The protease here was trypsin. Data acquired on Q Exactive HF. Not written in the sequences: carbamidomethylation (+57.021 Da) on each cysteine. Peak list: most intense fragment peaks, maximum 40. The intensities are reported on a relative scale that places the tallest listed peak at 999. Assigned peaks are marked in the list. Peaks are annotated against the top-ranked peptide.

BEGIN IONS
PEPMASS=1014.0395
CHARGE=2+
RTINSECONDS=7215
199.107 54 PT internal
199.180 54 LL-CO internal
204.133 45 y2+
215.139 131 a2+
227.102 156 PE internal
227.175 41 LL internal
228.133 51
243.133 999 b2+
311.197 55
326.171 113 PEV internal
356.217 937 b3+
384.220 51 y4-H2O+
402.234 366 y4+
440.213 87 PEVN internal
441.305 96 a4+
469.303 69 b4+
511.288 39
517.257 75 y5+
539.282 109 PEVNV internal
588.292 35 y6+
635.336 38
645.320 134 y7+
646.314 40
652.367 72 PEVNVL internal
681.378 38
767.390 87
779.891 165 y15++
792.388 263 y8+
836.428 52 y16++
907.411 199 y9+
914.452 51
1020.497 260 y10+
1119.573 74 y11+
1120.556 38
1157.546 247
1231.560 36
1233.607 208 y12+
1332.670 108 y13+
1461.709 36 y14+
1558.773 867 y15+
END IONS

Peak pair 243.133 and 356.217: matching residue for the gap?
The gap comes to 113.084. The residue that fits is leucine or isoleucine (L/I), residue mass 113.084.

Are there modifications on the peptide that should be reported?
Negative.

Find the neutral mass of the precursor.
2026.064 Da. Working: subtract the proton mass 1.00728 from the m/z, then multiply by 2.

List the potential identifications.
LELLPEVNVLDFGADPTGK
Probability correct: 99%

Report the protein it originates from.
Uncharacterized protein (BATR1942_03655, A0ABM5LV06), residues 117 to 135.

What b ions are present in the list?
b2, b3 and b4.

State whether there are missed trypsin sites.
The peptide contains none.